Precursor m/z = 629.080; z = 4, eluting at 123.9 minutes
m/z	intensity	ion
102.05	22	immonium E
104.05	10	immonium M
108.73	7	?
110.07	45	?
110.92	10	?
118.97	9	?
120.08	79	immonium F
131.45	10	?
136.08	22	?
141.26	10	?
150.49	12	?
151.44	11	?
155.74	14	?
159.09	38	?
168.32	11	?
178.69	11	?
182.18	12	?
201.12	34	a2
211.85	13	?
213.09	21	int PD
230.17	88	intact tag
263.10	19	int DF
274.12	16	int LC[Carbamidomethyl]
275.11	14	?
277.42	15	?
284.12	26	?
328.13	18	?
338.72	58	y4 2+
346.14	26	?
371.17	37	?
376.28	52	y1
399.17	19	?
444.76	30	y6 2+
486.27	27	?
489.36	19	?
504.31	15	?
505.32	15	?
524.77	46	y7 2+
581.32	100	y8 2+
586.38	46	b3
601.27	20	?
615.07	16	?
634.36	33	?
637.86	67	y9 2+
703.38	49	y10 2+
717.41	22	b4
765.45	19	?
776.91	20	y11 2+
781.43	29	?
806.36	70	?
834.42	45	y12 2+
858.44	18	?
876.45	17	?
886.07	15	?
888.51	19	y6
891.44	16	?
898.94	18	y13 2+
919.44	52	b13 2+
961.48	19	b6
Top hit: DLK[TMT6plex]MEDFMLLC[Carbamidomethyl]PDGSRK[TMT6plex]
Confidence: 0.99
Mods: a TMT 6/10/11-plex tag on K3, carbamidomethylation on C11 and a TMT 6/10/11-plex tag on K17 | Theoretical neutral mass: 2512.2894 Da | Explained intensity: 56% | Bonds covered: 11 of 16 | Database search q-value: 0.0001 | Residues whose order the peaks leave open: D1-K3, P12-D13, G14-R16

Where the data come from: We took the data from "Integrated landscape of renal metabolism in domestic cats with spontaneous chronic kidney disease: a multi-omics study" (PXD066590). Taxon: Felis catus. Conditions of this sample: material: kidney medulla. Digestion: trypsin. Instrument of acquisition: Orbitrap Fusion Lumos.